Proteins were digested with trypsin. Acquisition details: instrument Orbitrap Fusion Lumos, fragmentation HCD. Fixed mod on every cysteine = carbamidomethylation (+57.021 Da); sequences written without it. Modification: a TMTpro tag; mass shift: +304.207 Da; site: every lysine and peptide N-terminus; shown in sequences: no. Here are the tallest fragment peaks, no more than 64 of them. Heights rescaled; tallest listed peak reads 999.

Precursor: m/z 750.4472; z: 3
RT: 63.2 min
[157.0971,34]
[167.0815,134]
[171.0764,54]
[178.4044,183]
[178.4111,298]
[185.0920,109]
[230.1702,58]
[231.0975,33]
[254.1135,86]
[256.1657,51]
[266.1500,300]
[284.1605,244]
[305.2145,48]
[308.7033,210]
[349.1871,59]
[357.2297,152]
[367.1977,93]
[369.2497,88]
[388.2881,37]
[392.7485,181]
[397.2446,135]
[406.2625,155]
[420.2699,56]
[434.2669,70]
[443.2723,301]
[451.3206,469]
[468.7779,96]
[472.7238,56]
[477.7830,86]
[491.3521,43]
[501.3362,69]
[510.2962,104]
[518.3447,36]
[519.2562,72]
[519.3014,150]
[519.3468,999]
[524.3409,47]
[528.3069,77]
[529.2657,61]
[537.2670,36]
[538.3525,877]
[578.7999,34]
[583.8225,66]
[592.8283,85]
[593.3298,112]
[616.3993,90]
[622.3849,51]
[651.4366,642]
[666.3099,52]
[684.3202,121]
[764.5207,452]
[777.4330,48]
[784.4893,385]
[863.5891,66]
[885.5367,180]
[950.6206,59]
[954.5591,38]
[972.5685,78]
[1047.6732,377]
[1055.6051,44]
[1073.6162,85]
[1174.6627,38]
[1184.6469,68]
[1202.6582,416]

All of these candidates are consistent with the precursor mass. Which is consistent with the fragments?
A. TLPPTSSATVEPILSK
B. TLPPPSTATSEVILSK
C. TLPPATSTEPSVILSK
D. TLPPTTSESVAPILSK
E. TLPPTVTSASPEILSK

Final answer: C, TLPPATSTEPSVILSK. How many b and y ions match? 7 for A, 8 for B, 16 for C, 7 for D and 7 for E.

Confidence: very high
What each peak is: 157.10 [internal-PS-CO], 167.08 [internal-PS-H2O], 185.09 [internal-PS], 231.10 [internal-TE], 266.15 [internal-PPA], 284.16 [internal-PSV], 305.21 [whole tag], 367.20 [internal-PPAT], 397.24 [internal-PSVI], 406.26 [b1], 451.32 [y1], 491.35 [a2], 501.34 [b2-H2O], 519.35 [b2], 524.34 [y7++], 538.35 [y2], 616.40 [b3], 651.44 [y3], 764.52 [y4], 784.49 [b5], 863.59 [y5], 885.54 [b6], 950.62 [y6], 954.56 [b7-H2O], 972.57 [b7], 1047.67 [y7], 1055.61 [b8-H2O], 1073.62 [b8], 1174.66 [a9], 1184.65 [b9-H2O], 1202.66 [b9]